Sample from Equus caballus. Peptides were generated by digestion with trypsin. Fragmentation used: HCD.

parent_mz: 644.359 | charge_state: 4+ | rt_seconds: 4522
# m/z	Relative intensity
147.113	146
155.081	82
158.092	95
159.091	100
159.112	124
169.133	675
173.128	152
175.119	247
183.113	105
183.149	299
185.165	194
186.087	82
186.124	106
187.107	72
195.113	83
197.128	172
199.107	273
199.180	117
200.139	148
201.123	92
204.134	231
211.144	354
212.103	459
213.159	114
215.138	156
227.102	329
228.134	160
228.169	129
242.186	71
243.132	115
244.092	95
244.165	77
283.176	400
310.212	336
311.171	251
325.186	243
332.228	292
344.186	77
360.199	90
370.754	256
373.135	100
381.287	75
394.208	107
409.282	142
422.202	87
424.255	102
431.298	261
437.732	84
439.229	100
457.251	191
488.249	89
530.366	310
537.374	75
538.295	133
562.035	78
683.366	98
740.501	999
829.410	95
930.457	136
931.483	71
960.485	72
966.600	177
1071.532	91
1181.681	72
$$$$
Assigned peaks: 147.113 (y1 +K) | 204.134 (y2 +G) | 332.228 (y3 +K) | 431.298 (y4 +V) | 530.366 (y5 +V) | 740.501 (y7 +PL) | 370.754 (y7++) | 966.600 (y9 +PE) | 1181.681 (y11 +SQ) | 212.103 (b3 +GGP) | 311.171 (b4 +V) | 439.229 (b5 +Q) | 538.295 (b6 +V) | 186.124 (y2-H2O) | 187.107 (y2-NH3) | 422.202 (b5-NH3) | 283.176 (a4) | 310.212 (internal PLV) | 325.186 (internal PVQ) | 373.135 (internal EDQ) | 409.282 (internal PLVV) | 424.255 (internal PVQV) | 537.374 (internal PLVVK)
Top candidate: GGPVQVLEDQELKSQPEPLVVKGK
Chance of being right: 99%
Theoretical neutral mass: 2573.4065 Da | Bond coverage: 12 of 23 | Species: Equus caballus | Stretches of unproven order: G1-P3, L7-K13, S14-Q15, P16-E17, P18-L19